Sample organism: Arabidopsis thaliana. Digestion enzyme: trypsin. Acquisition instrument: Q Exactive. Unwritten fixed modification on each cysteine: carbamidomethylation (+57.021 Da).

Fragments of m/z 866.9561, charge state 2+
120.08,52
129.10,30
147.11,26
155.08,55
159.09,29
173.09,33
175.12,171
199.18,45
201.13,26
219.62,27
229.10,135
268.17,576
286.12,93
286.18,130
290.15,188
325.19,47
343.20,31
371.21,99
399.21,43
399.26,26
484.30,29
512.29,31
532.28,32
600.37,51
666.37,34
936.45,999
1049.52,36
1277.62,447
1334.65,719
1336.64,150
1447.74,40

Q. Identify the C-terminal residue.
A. Arginine [R].

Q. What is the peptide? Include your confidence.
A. ATLIGPMIPSAYLDDR (prob. 0.99)

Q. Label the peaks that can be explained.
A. 936.45 y8; 1334.65 y12; 268.17 b3-H2O; 1277.62 y11; 290.15 y2; 175.12 y1; 229.10 internal PM; 286.18 b3; 286.12 internal GPM; 155.08 b2-H2O; 399.21 internal IGPM; 1447.74 y13; 666.37 b7-H2O; 173.09 b2; 532.28 internal PSAYL; 399.26 b4

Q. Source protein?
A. UDP-glycosyltransferase 74B1 (UGT74B1, O48676), residues 231 to 246; it is shared, with other genes numbering 1.